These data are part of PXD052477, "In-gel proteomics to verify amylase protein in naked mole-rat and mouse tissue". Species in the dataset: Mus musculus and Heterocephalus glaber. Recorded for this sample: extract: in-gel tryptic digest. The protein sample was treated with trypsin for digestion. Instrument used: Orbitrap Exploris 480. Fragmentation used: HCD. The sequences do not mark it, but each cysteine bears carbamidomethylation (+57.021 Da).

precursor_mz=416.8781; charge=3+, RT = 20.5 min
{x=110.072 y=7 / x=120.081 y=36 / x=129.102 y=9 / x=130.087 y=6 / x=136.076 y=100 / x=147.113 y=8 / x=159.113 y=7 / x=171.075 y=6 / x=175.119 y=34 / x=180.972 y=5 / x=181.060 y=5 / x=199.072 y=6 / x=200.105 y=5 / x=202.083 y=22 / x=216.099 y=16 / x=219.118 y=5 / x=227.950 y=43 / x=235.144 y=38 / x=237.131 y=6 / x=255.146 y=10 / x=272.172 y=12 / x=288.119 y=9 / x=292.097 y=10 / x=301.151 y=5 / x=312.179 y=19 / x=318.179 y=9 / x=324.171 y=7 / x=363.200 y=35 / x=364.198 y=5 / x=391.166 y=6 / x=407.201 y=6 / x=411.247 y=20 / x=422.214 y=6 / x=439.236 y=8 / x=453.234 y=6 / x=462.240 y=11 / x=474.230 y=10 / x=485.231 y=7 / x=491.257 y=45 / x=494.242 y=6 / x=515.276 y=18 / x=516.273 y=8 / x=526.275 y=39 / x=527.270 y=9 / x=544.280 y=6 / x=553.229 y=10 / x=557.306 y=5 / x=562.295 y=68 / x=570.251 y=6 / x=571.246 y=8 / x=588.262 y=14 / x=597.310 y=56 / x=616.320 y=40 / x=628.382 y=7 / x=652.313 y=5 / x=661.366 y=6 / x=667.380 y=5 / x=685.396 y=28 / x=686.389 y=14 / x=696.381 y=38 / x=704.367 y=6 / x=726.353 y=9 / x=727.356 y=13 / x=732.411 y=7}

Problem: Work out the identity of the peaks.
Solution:
| m/z | ion |
|---|---|
| 175.119 | y1 +R |
| 363.200 | y3 +ST |
| 491.257 | y4 +Q |
| 562.295 | y5 +A |
| 661.366 | y6 +V |
| 732.411 | y7 +A |
| 202.083 | b2 +SN |
| 301.151 | b3 +V |
| 588.262 | b6 +SEA |
| 474.230 | y4-NH3 |
| 237.131 | y4-H2O²⁺ |
| 544.280 | y5-H2O |
| 515.276 | y10-H2O²⁺ |
| 570.251 | b6-H2O |
| 288.119 | internal SEA |

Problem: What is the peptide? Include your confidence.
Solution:
1. SNVSEAVAQSTR (firm)
Looks chimeric with: YVGSM(ox)VADVHR (3+), giving y2 312.179, y3 411.247, y4 526.275, y5 597.310, y6 696.381